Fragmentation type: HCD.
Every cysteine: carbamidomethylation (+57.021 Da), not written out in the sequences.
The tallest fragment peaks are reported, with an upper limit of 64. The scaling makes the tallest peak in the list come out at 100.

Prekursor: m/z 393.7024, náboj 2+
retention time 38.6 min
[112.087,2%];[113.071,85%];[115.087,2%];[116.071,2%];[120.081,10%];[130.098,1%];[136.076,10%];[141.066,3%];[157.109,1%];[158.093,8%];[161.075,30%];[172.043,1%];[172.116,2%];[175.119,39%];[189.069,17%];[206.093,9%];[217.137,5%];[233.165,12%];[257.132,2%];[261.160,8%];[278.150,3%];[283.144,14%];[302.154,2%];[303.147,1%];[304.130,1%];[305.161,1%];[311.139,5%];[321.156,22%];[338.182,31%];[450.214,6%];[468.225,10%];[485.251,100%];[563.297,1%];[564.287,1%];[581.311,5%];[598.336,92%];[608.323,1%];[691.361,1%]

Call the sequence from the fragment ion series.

With a charge of 2+, the precursor at m/z 393.7024 amounts to 785.390 Da as a neutral molecule.

y-ion series, C-terminus onward, starting at 19.018 (water plus a proton):
y1 175.119: +156.101 = R
y2 338.182: +163.063 = Y
y3 485.251: +147.069 = F
y4 598.336: +113.085 = L/I
Delta mass, final y ion to intact peptide (MH+): 188.06 = perhaps G + M, or S + T (order unknown)

Beginning at a proton (1.007), read the b ions from the N-terminus:
b2 189.069: +188.062 = perhaps G + M, or S + T (order unknown)
b3 302.154: +113.085 = L/I
Whole peptide (MH+, less water) minus the last b ion: 466.23 = residues not identified by this step

Combined: <188.062>LFYR. These steps give only the mass of each gap. L is written for L/I.

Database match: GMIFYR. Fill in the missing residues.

The gap of 188.062 is GM, calculated 188.062.
Calculated mass 785.389 Da; observed 785.390 Da.

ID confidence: probable
Annotated peaks:
- 112.087: immonium R-NH3
- 120.081: immonium F
- 136.076: immonium Y
- 157.109: y1-H2O
- 158.093: y1-NH3
- 161.075: a2
- 175.119: y1
- 189.069: b2
- 233.165: IF-CO internal
- 261.160: IF internal
- 283.144: FY-CO internal
- 302.154: b3
- 311.139: FY internal
- 321.156: y2-NH3
- 338.182: y2
- 468.225: y3-NH3
- 485.251: y3
- 581.311: y4-NH3
- 598.336: y4